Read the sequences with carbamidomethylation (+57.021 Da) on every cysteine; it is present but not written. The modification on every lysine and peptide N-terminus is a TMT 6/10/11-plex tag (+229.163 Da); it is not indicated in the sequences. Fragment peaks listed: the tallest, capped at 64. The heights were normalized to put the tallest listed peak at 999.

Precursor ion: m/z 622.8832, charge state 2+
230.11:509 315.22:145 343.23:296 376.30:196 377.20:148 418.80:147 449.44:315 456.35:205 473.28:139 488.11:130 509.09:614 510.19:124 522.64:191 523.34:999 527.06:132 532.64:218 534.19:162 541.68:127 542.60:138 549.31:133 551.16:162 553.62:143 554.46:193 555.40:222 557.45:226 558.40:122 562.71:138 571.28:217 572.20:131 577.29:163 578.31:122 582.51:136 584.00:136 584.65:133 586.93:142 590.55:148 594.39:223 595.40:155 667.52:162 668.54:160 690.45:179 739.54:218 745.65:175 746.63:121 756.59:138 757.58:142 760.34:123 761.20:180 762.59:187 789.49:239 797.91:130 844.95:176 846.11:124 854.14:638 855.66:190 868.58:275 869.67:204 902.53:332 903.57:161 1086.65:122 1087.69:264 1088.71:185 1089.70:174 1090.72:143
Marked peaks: [(377.20, "y3"), (577.29, "y5"), (690.45, "y6"), (789.49, "y7"), (902.53, "y8"), (343.23, "b1"), (456.35, "b2"), (555.40, "b3"), (739.54, "b5"), (868.58, "b6"), (315.22, "a1"), (903.57, "y8 isotope")]
Best candidate: IIVLAEMAR, confident, 99%
PTMs: only the fixed ones | Chemical formula: C53[13C]4H102N13[15N]O14S | Matched intensity: 20% | Bond coverage: 6 of 8 | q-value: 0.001 | From protein: Dynein regulatory complex subunit 2 (PECAL_1P15120, A0A8J2SCG7) | Position in protein: 417-425 | Organism: Pelagomonas calceolata | Measured neutral mass: 1243.752 Da | Stretches of unproven order: M7-R9

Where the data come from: This one is from Pelagomonas calceolata. The study examines how the marine pelagophyte Pelagomonas calceolata acclimates to combined iron and light limitation. Cultures grown at high or low light and iron replete, deplete, or iron-resupplied were sampled at day and night for TMT-labelled proteomics, pooled into five TMT 10-plex sets with internal reference channels and fractionated by high-pH chromatography. Experimental condition: strain: CCMP1756; material: cells; medium: Aquil synthetic seawater; mixed conditions: iron replete, deplete and resupply at high and low light, day and night, plus pooled reference; fraction: 10. The digest was prepared with trypsin. How were the spectra acquired? On LTQ Orbitrap Velos, using CID. Fragments were measured at unit resolution, so match them within 0.5 m/z.